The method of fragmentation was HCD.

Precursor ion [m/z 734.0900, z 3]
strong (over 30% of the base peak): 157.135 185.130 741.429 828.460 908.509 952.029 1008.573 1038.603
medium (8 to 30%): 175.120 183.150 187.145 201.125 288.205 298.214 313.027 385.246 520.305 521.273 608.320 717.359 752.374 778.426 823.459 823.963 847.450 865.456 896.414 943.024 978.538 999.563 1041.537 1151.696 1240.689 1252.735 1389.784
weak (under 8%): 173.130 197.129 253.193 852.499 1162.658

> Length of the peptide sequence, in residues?
Peptide length = 21 residues.

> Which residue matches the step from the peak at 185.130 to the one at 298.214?
A residue mass of 113.084, that of leucine or isoleucine (L/I), matches the observed gap of 113.084.

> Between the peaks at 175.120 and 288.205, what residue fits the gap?
The two peaks differ by 113.085; this matches leucine or isoleucine (L/I), residue mass 113.084.

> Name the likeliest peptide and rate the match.
ALLSGLGQAHTLPLSPVQELR (prob. 99%)

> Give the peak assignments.
a2 (157.135) | int(LS-CO) (173.130) | y1 (175.120) | b2 (185.130) | int(PV) (197.129) | int(LS) (201.125) | y2 (288.205) | b3 (298.214) | b4 (385.246) | y6 (741.429) | y15++ (823.459) | y15++ isotope (823.963) | y7 (828.460) | y17++ (908.509) | y18-H2O++ (943.024) | y18++ (952.029) | y19-H2O++ (999.563) | y19++ (1008.573) | y9 (1038.603) | y10 (1151.696) | b12 (1162.658) | y11 (1252.735) | y12 (1389.784)